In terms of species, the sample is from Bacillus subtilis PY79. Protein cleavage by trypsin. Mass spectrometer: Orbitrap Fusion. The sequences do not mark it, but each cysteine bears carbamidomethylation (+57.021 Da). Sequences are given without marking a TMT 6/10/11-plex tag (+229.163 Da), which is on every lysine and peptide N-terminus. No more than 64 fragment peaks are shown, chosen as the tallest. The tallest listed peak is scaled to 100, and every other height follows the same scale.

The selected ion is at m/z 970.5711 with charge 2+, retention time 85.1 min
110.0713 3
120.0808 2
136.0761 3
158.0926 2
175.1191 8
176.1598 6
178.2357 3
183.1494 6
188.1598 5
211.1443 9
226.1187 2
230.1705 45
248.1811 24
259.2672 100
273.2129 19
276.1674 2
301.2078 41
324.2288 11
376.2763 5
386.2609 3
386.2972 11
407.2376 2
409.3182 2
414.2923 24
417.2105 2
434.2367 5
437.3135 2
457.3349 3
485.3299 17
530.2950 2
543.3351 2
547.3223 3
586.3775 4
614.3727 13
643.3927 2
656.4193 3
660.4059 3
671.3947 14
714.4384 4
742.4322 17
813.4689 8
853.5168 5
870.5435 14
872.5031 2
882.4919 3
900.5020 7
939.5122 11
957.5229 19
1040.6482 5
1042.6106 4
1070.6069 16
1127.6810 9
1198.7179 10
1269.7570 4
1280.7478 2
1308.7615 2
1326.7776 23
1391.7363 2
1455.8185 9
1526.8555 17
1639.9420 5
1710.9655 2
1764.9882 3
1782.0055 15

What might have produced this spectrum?
AIAEGAASGIPLLIGTTR 99%

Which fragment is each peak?
- 158.09: y_1-NH3
- 175.12: y_1
- 183.15: internal-IP-CO
- 211.14: internal-IP
- 230.17: cleaved tag
- 273.21: a_1
- 276.17: y_2
- 301.21: b_1
- 324.23: internal-IPL
- 386.30: a_2
- 414.29: b_2
- 417.21: y_4-NH3
- 434.24: y_4
- 437.31: internal-IPLL
- 457.33: a_3
- 485.33: b_3
- 530.30: y_5-NH3
- 547.32: y_5
- 586.38: a_4
- 614.37: b_4
- 660.41: y_6
- 671.39: b_5
- 714.44: a_6
- 742.43: b_6
- 813.47: b_7
- 853.52: y_8-NH3
- 870.54: y_8
- 872.50: a_8
- 882.49: b_8-H2O
- 900.50: b_8
- 939.51: b_9-H2O
- 957.52: b_9
- 1040.65: y_10
- 1042.61: a_10
- 1070.61: b_10
- 1127.68: y_11
- 1198.72: y_12
- 1269.76: y_13
- 1280.75: b_12
- 1308.76: y_14-H2O
- 1326.78: y_14
- 1455.82: y_15
- 1526.86: y_16
- 1639.94: y_17